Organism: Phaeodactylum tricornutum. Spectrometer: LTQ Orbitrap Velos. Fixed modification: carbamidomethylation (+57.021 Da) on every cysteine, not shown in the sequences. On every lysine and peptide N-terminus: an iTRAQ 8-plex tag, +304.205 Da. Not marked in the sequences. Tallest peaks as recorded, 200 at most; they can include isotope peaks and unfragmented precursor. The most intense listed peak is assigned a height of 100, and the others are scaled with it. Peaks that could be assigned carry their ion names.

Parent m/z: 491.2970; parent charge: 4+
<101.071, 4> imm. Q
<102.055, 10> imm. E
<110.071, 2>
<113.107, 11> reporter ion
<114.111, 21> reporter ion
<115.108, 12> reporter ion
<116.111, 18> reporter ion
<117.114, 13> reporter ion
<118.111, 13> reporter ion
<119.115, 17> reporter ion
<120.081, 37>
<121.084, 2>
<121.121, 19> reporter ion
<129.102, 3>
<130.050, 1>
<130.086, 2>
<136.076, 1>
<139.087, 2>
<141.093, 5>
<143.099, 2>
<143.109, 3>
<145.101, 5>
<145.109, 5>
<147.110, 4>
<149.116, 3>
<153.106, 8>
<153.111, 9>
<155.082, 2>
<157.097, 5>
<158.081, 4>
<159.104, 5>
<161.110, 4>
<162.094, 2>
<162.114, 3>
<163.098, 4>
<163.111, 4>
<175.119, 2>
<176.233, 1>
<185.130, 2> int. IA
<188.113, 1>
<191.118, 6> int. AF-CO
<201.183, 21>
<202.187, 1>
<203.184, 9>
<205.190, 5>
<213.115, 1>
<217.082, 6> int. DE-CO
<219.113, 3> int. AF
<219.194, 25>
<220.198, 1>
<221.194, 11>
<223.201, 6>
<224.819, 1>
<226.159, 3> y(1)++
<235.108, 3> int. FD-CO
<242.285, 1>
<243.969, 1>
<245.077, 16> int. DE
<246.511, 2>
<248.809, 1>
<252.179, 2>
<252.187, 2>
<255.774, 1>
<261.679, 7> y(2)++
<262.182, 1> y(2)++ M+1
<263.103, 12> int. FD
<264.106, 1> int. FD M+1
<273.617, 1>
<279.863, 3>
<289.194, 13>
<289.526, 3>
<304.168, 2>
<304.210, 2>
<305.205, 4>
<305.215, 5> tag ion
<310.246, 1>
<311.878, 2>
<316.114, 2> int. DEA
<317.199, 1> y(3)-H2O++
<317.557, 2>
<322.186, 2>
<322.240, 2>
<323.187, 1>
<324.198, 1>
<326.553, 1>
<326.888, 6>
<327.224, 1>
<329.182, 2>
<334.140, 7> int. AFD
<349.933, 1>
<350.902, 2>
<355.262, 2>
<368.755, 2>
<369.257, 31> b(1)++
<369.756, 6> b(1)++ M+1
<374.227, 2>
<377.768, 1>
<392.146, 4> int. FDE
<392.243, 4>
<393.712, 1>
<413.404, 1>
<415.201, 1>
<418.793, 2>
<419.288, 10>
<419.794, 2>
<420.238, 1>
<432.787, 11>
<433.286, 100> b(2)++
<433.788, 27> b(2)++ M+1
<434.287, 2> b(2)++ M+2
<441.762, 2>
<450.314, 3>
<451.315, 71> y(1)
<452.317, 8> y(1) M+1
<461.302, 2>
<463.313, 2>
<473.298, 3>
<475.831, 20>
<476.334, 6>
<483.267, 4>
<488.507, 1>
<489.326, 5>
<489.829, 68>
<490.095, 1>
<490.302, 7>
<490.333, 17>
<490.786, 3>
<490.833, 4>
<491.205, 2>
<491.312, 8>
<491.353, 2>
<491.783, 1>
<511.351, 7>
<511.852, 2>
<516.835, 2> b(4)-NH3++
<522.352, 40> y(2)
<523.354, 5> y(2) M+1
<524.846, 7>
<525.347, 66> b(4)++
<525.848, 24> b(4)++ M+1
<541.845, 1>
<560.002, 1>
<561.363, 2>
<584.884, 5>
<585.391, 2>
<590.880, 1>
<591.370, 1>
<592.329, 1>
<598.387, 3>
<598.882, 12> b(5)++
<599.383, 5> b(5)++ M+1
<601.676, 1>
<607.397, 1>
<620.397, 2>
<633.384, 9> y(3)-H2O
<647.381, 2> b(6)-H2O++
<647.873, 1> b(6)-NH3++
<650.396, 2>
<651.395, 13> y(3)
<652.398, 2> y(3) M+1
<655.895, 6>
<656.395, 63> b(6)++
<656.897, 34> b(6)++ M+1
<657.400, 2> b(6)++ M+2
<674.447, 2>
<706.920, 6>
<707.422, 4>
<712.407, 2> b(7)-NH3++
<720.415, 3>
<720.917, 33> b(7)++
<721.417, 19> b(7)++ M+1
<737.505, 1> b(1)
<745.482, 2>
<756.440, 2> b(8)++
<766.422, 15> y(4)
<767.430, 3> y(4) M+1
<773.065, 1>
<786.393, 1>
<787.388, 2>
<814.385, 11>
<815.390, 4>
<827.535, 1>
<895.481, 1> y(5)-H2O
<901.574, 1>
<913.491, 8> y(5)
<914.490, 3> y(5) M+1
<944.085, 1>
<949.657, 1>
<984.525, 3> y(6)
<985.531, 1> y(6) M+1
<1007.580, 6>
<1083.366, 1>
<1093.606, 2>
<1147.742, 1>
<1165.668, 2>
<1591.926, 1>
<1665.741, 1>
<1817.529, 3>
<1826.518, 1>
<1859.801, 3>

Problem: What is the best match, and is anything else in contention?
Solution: KQIAFDEAK (prob. 99%)

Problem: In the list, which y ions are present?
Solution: y1, y2, y3, y4, y5 and y6.

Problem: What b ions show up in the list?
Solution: b1, b2, b4, b5, b6, b7 and b8.